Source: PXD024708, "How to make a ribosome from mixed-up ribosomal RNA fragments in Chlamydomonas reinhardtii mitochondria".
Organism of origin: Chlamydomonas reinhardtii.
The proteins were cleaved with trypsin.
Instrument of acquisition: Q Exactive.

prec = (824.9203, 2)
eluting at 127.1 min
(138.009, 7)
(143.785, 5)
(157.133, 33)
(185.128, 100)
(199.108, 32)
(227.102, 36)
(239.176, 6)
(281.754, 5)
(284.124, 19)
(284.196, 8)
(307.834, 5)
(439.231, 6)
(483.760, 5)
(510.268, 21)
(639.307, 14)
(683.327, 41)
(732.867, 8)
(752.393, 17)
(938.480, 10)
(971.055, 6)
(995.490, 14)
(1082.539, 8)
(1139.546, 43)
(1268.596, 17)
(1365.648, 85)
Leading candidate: ALVPEGSGWLEAYTR [99%]
Modifications: none | Elemental formula: C75H113N19O23 | Precursor error: +0.2 ppm | Explained intensity: 93% | Cleavages seen: 11 of 14 | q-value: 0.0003 | Protein match: Uncharacterized protein (CHLRE_17g743597v5, A0A2K3CRX4) | Residues: 12-26 | Protein's organism: Chlamydomonas reinhardtii | Order taken from the database: A1-L2, Y13-R15
Identified fragments: 185.13 -> b2 | 1365.65 -> y12 | 1139.55 -> y10 | 683.33 -> y12^2+ | 227.10 -> int(PE) | 157.13 -> a2 | 199.11 -> int(PE-28) | 510.27 -> y4 | 284.12 -> int(PEG) | 752.39 -> y6 | 1268.60 -> y11 | 995.49 -> y8 | 639.31 -> y5 | 938.48 -> y7 | 1082.54 -> y9 | 732.87 -> y13^2+ | 284.20 -> b3 | 439.23 -> y3